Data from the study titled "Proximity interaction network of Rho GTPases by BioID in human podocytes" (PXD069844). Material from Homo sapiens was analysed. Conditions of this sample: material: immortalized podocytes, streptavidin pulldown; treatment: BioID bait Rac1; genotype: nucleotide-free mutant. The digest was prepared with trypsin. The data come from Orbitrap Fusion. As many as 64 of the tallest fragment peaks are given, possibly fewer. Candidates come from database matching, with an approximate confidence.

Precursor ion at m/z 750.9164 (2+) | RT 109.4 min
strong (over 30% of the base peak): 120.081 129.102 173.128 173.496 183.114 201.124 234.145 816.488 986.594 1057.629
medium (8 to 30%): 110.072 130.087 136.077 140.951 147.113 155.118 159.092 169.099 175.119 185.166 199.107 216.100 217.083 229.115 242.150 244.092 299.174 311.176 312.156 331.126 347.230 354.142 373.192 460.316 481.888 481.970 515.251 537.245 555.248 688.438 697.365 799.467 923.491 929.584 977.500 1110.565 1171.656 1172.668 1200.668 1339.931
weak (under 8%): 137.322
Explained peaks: y1-H2O = 129.102, y1-NH3 = 130.087, y1 = 147.113, a2 = 173.128, b2-H2O = 183.114, b2 = 201.124, int. EN-CO = 216.100, int. SE = 217.083, y2 = 234.145, int. IQ = 242.150, int. EN = 244.092, int. GIQ = 299.174, b3-H2O = 312.156, int. SEN = 331.126, y3 = 347.230, y4 = 460.316, b5 = 515.251, b6-NH3 = 555.248, y6 = 688.438, y7-NH3 = 799.467, y7 = 816.488, y8 = 929.584, y9 = 986.594, y10 = 1057.629, y11 = 1171.656, y11 iso1 = 1172.668
Putative peptide: LSENAGIQS[Formyl]LLLSK
Est. probability: 0.85
Could also be: another sequence or form (0.15)
PTMs: formylation on S9
Chemical formula: C65H113N17O23
Calculated monoisotopic mass: 1499.8195 Da
Share of listed intensity explained: 64%
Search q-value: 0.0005
Precursor neutral mass: 1499.818 Da
Order taken from the database: L1-S2, S9-L10